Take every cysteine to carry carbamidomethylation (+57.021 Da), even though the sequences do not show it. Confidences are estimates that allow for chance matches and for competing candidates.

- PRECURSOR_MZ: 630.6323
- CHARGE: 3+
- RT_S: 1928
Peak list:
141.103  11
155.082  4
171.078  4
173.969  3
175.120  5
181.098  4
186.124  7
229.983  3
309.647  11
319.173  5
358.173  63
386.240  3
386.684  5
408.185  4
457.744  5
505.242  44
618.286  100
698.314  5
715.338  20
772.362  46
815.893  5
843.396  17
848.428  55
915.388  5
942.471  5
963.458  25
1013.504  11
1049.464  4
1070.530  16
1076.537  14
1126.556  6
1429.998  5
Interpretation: no peptide assigned
Precursor neutral mass: 1888.875 Da

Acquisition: The sample comes from Mus musculus. Experimental condition: material: soleus muscle fiber sarcoplasm, laser-microdissected; extract: tryptic digest. The peptides come from proteins digested with trypsin. Note that the instrument was Q Exactive.